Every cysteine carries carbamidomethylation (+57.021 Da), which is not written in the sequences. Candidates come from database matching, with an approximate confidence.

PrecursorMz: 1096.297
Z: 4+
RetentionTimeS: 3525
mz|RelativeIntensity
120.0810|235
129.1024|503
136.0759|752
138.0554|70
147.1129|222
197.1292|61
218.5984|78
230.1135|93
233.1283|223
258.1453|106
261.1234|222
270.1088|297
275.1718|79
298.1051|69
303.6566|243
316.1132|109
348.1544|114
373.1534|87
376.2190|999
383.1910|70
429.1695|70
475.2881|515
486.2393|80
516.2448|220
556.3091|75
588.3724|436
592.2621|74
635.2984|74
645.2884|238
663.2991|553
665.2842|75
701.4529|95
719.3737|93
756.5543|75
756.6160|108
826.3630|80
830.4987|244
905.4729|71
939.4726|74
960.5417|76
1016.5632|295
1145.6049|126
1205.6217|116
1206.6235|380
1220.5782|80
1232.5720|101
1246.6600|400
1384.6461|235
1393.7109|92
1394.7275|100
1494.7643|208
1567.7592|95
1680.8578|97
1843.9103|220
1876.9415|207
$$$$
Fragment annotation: 147.1129 y1, 275.1718 y2, 376.2190 y3, 475.2881 y4, 588.3724 y5, 701.4529 y6, 830.4987 y7, 1016.5632 y9, 1145.6049 y10, 1246.6600 y11, 1393.7109 y12, 1494.7643 y13, 1876.9415 y17, 556.3091 b6, 719.3737 b7, 905.4729 b9, 1220.5782 b12, 1567.7592 b15, 1680.8578 b16, 1843.9103 b17, 129.1024 y1-H2O, 258.1453 y2-NH3, 230.1135 int. TQ, 233.1283 int. YP-CO, 261.1234 int. YP, 270.1088 int. PGD, 298.1051 int. GEE-H2O, 316.1132 int. GEE, 348.1544 int. PYS, 383.1910 int. VEPG, 663.2991 int. PYSSVE, 120.0810 Imm-F, 136.0759 Imm-Y
Possible identities:
  KPTSAAYSVGEEYIALYPYSSVEPGDLTFTEGEEILVTQK (confident, 99%)
Modifications: none; Molecular formula: C199H301N43O68; Calculated monoisotopic mass: 4381.1417 Da; Matched intensity: 75%; Backbone bonds with an ion: 20 of 39; Observed mass: 4381.159 Da

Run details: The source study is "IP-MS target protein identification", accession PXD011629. Recorded for this sample: material: SDS-PAGE gel band of immunoprecipitate; treatment: immunoprecipitation with monoclonal antibody; extract: antibody pull-down, in-gel digest. Proteolytic enzyme: trypsin. Fragmented by HCD.